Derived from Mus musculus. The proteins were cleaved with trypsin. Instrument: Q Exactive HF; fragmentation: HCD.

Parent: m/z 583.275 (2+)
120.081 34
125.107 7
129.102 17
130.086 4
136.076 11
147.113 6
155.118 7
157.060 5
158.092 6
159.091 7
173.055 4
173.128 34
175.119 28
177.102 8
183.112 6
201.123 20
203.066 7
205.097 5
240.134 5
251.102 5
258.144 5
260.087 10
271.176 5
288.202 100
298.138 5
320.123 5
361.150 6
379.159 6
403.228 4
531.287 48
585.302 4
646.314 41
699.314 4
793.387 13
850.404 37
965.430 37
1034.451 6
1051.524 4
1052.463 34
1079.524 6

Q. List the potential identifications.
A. {"LSDGFN(deam)GADLR": "99%"}

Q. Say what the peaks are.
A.
- 175.119: y1
- 288.202: y2
- 403.228: y3
- 531.287: y5
- 646.314: y6
- 793.387: y7
- 850.404: y8
- 965.430: y9
- 1052.463: y10
- 201.123: b2
- 158.092: y1-NH3
- 271.176: y2-NH3
- 1034.451: y10-H2O
- 183.112: b2-H2O
- 298.138: b3-H2O
- 173.128: a2
- 173.055: DG internal
- 177.102: GF-CO internal
- 203.066: SD internal
- 205.097: GF internal
- 260.087: SDG internal
- 320.123: DGF internal
- 120.081: imm F

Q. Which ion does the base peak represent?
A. m/z 288.202 corresponds to y2, i.e. the last 2 residues (LR), charge 1+.